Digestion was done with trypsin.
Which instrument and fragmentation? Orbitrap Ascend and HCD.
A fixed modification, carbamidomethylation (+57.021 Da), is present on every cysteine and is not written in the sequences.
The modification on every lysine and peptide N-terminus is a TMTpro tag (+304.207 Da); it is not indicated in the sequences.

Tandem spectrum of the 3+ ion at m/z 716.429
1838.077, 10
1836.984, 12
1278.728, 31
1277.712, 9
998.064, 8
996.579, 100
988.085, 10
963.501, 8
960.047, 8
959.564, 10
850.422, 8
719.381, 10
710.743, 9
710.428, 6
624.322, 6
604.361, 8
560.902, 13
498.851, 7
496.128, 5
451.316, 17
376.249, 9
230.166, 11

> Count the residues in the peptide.
11 residues in total.

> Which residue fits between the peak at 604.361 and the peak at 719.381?
Taking the difference yields 115.020, in agreement with aspartate (D), residue mass 115.027.

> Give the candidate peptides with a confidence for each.
ALDDMISTLKK (0.99)

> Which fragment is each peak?
376.25,b1
451.32,y1
498.85,y3^2+
604.36,b3
710.43,precursor-H2O^3+
710.74,precursor-NH3^3+
719.38,b4
850.42,b5
963.50,b6

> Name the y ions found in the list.
y1 and y3.

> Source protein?
T-complex protein 1 subunit gamma (CCT3, P49368, Homo sapiens), residues 129 to 139 (other genes whose proteins hold it: 1).